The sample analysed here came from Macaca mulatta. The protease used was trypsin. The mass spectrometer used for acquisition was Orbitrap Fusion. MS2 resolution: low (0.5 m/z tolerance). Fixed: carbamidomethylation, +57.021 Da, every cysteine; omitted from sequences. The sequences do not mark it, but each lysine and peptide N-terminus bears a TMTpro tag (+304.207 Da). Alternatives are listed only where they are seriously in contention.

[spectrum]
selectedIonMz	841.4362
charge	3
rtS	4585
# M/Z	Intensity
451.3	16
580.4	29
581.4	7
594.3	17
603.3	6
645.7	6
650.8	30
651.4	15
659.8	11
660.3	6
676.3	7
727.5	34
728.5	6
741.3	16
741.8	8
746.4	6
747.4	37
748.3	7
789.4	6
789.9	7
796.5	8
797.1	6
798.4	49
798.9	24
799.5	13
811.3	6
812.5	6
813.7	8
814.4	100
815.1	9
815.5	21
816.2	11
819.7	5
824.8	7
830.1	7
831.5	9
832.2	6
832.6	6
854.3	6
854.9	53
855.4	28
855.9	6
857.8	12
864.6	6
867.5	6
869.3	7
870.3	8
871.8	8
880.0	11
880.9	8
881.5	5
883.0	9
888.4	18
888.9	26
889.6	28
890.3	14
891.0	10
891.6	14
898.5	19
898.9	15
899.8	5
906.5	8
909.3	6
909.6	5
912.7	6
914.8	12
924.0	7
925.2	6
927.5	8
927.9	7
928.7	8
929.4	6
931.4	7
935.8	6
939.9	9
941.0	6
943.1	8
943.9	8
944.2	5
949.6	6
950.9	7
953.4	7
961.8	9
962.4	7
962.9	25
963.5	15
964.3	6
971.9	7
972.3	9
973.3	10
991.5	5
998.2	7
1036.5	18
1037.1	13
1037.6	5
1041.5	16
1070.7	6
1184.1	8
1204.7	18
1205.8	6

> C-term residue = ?
It is lysine (K).

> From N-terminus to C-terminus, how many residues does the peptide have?
The peptide has 16 residues.

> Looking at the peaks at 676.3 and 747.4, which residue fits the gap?
They sit 71.1 apart, and that matches alanine (A) (residue mass 71.0).

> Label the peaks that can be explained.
{"y1": 451.3, "y2": 580.4, "y3": 727.5, "y4": 814.4, "y5": 927.5, "y6": 1041.5, "y7": 1204.7, "y12++": 888.4, "y13++": 924.0, "b3": 676.3, "b4": 747.4, "b10++": 741.3, "b11++": 798.4, "b12++": 854.9, "b13++": 898.5, "b14++": 972.3, "b15++": 1036.5, "b13-H2O++": 889.6, "b14-H2O++": 962.9, "b9++ or y8++": 659.8, "y2 M+1": 581.4, "y3 M+1": 728.5, "b4 M+1": 748.3, "y7 M+1": 1205.8}

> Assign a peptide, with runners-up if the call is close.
{"YHAAPCNSIYNISFEK": "secure, 99%"}

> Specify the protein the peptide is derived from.
Zona pellucida binding protein (ZPBP, A0A5F7Z7R6), residues 177 to 192.